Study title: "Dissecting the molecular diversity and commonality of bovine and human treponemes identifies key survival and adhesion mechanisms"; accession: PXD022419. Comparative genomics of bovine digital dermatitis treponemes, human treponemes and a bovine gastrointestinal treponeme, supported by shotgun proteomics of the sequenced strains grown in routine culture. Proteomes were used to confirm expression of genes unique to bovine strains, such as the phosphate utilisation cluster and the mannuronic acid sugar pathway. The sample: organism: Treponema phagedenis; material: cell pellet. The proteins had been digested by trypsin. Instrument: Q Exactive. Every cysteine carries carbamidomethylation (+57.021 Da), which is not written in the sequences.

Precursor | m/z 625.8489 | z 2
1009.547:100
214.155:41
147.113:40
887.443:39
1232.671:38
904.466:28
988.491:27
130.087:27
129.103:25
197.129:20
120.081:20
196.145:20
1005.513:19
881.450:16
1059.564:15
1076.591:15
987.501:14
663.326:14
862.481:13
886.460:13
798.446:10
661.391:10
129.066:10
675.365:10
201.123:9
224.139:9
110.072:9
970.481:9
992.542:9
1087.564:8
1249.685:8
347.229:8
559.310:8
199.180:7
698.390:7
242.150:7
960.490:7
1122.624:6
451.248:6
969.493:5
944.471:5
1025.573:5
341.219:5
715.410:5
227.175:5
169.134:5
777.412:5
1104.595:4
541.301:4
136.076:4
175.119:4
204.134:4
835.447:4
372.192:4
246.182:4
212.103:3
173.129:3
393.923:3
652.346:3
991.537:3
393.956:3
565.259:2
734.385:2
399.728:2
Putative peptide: QIFFRPDTVK
Match confidence: 99%
PTMs: none
Molecular formula: C59H91N15O15
Theoretical neutral mass: 1249.6819 Da
Error: +1.1 ppm
Intensity explained: 63%
Backbone bonds with an ion: 8 of 9
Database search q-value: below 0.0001
Stretches of unproven order: P6-D7
Ion assignments: 1009.547 is y8; 214.155 is a2; 147.113 is y1; 887.443 is b7-NH3; 904.466 is b7; 988.491 is b8-NH3; 130.087 is y1-NH3; 129.103 is y1-H2O; 120.081 is F immonium; 1005.513 is b8; 987.501 is b8-H2O; 862.481 is y7; 886.460 is b7-H2O; 675.365 is b5-NH3; 201.123 is TV internal; 224.139 is b2-H2O; 1087.564 is b9-NH3; 347.229 is y3; 559.310 is y5; 698.390 is y6-NH3; 242.150 is b2; 1122.624 is y9; 451.248 is FFR internal; 715.410 is y6; 541.301 is y5-H2O; 372.192 is b3-NH3; 246.182 is y2; 173.129 is TV-CO internal; 991.537 is y8-H2O
Likely interfering peptide: LLNLHTASAALK (2+), giving 227.175 is b2; 341.219 is b3; 661.391 is y7; 798.446 is y8; 1025.573 is y10